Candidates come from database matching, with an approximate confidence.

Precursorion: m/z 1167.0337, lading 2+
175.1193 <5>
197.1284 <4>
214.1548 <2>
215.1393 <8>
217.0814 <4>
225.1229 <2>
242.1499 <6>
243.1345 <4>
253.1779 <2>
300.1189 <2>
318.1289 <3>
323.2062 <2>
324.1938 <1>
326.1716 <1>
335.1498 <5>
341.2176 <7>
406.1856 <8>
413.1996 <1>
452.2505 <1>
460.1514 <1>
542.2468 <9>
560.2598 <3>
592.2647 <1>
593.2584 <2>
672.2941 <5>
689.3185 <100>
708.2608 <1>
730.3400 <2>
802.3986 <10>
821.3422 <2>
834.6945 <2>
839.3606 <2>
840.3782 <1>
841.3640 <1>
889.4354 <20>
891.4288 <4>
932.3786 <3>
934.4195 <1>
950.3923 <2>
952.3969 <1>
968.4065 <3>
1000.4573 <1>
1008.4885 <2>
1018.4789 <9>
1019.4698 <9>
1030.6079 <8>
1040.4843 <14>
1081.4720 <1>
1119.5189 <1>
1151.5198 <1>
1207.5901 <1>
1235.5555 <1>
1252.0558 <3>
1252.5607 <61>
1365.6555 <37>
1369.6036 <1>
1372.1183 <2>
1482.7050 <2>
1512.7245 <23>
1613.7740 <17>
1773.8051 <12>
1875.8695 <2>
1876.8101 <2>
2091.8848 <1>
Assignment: EITDTC[Carbamidomethyl]TFLSFESLPWAC[Carbamidomethyl]R - high
Molecular formula: C103H153N25O33S2; Explained intensity: 78%; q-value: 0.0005; Protein's organism: Nematostella vectensis; Observed mass: 2332.053 Da; Order not shown by the fragments: E1-I2, T3-T5, S10-F11
Ions assigned: 689.3185 = y5 | 1252.5607 = y10 | 1365.6555 = y11 | 1512.7245 = y12 | 889.4354 = y7 | 1613.7740 = y13 | 1773.8051 = y14 | 802.3986 = y6 | 542.2468 = b5-18 | 1018.4789 = y8 | 215.1393 = a2 | 406.1856 = y3 | 335.1498 = y2 | 672.2941 = y5-17 | 175.1193 = y1 | 217.0814 = internal TD | 243.1345 = b2 | 318.1289 = y2-17 | 560.2598 = b5 | 968.4065 = b8 | 950.3923 = b8-18 | 225.1229 = b2-18 | 821.3422 = b7 | 1235.5555 = y10-17 | 1081.4720 = b9 | 326.1716 = b3-18 | 1000.4573 = y8-18 | 592.2647 = y4

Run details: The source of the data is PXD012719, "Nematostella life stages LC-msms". The sample material stems from Nematostella vectensis. Digestion protease: trypsin. Acquired on Q Exactive. Note that fragments of known charge are reported as if singly charged.